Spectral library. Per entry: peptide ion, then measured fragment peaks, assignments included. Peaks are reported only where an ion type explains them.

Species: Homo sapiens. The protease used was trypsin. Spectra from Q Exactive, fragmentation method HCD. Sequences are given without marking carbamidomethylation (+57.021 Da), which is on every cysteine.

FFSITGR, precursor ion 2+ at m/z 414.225
74.0609	5	imm. T
86.0970	25	imm. L/I
120.0809	100	imm. F
158.0921	3	y1-NH3
173.1285	3	internal SI-CO
175.1189	7	y1
201.1234	1	internal SI
267.1487	33	a2
295.1447	4	b2
316.1611	5	y3-NH3
333.1877	6	y3
364.1653	1	b3-H2O
446.2741	5	y4
533.3038	53	y5
662.3605	2	y6-H2O
680.3713	9	y6
Reliability: 0.99

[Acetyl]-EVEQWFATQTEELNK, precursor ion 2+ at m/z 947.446
147.1123	22	y1
159.0912	15	imm. W
172.0598	16	b1
201.1229	31	internal VE-CO
228.1339	13	internal LN
229.1177	88	internal VE
240.0972	37	internal EQ-H2O
243.1315	11	a2
244.1284	10	y2-NH3
258.1078	51	internal EQ
261.1550	45	y2
271.1278	95	b2
287.1495	10	internal QW-CO
315.1451	11	internal QW
357.1756	87	internal VEQ
360.1397	8	internal TEE
372.1773	7	a3
374.2390	24	y3
400.1703	100	b3
485.2729	8	y4-H2O
503.2803	26	y4
528.2284	64	b4
632.3188	22	y5
714.3066	69	b5
733.3723	40	y6
844.4022	14	y7-NH3
861.4240	22	y7
962.4759	58	y8
1015.5024	10	y9-H2O
1033.5120	82	y9
1162.5737	12	y10-H2O
1180.5824	91	y10
1348.6489	9	y11-H2O
1366.6616	48	y11
1477.6869	9	y12-NH3
1494.7104	9	y12
1495.7174	10	y12 M+1
Reliability: 0.90

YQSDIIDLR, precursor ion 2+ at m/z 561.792
84.0447	7	imm. Q-NH3
86.0968	49	imm. L/I
101.0711	7	imm. Q
136.0754	100	imm. Y
175.1186	15	y1
216.0974	5	internal QS
275.1018	13	b2-NH3
288.2019	60	y2
292.1284	20	b2
403.2279	8	y3
471.2560	6	y8-H2O^2
516.3111	7	y4
629.3967	15	y5
744.4213	9	y6
831.4540	62	y7
942.4866	9	y8-NH3
959.5104	4	y8
Reliability: 0.99

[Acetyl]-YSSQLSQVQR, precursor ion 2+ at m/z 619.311
86.0969	34	imm. L/I
101.0711	26	imm. Q
136.0754	29	imm. Y
147.0759	6	internal SS-CO
157.0607	4	internal SS-H2O
158.0923	5	y1-NH3
175.0709	13	internal SS
175.1187	44	y1
178.0858	38	a1
201.1231	5	internal LS
206.0806	32	b1
216.0972	17	internal SQ
275.1020	17	b2-H2O
285.1194	11	internal SSQ-H2O
286.1504	4	y2-NH3
293.1125	24	b2
303.1292	20	internal SSQ
303.1766	24	y2
362.1335	19	b3-H2O
380.1449	7	b3
402.2450	22	y3
420.7371	10	y7-H2O^2
490.1884	12	b4-H2O
508.2036	9	b4
530.3035	18	y4
600.3077	7	y5-NH3
617.3351	100	y5
621.2850	8	b5
730.4193	74	y6
841.4537	9	y7-NH3
858.4755	27	y7
945.5118	16	y8
1032.5428	14	y9
Reliability: 0.90

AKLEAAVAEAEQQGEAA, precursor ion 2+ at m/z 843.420
161.0919	23	y2
200.1392	100	b2
240.0954	11	internal GEA-H2O
258.1088	26	internal GEA
272.1208	12	y3-H2O
315.1275	14	internal QGE
329.1417	12	y4-H2O
442.2613	13	b4
457.1996	15	y5-H2O
475.2149	15	y5
513.2969	14	b5
584.3403	19	b6
683.4085	49	b7
698.8478	12	b14^2
754.4452	25	b8
803.3514	12	y8
883.4961	26	b9
954.5297	21	b10
1083.5702	27	b11
1211.6338	25	b12
Reliability: 0.99

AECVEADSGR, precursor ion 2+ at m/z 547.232
84.0448	5	imm. E-H2O
102.0551	12	imm. E
112.0869	3	imm. R-NH3
133.0428	57	imm. C(cam)
158.0916	3	y1-NH3
173.0917	44	a2
175.1189	12	y1
201.0863	31	b2
232.1109	39	internal CV-CO
260.1058	16	internal CV
272.0686	6	internal EC-H2O
290.0793	4	internal EC
319.1717	34	y3
333.1217	5	a3
361.1167	33	b3
371.1355	4	internal ECV-H2O
389.1475	5	internal ECV
434.1982	14	y4
438.1863	6	y8-H2O^2
447.1917	9	y8^2
505.2351	39	y5
616.2642	8	y6-H2O
634.2772	100	y6
733.3458	45	y7
893.3755	40	y8
Reliability: 0.99